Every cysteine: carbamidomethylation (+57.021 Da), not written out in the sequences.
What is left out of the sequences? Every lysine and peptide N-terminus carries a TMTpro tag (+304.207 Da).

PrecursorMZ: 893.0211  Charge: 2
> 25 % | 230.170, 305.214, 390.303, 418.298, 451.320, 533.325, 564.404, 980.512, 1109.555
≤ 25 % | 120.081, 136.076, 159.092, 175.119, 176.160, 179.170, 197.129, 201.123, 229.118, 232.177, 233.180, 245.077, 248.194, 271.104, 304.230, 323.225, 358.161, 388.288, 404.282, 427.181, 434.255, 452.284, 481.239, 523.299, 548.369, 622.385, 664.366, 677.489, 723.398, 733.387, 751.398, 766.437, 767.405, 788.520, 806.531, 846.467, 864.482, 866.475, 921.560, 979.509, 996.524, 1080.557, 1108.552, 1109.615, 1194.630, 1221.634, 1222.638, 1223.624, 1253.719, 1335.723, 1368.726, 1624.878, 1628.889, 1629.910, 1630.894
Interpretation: IDMSLDEIIK - confident
Molecular formula: C67[13C]14H139N13[15N]4O24S
Error: +1.4 ppm
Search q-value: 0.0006
Order not fixed by the main ion series: none
Fragment assignments: {"int. SL": 201.123, "int. LD": 229.118, "int. DE": 245.077, "tag ion": 305.214, "int. LDE": 358.161, "a1": 390.303, "b1": 418.298, "y1": 451.320, "b2": 533.325, "y2": 564.404, "b3": 664.366, "y3": 677.489, "a4": 723.398, "b4-H2O": 733.387, "b4": 751.398, "y4-H2O": 788.520, "y4": 806.531, "b5-H2O": 846.467, "b5": 864.482, "y5": 921.560, "b6": 979.509, "a7": 1080.557, "b7": 1108.552, "b8": 1221.634}

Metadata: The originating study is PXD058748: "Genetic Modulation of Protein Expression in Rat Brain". The material is from Rattus norvegicus. The sample: material: whole brain. Digested with trypsin. The instrument in this experiment was Orbitrap Fusion; ions were fragmented by HCD.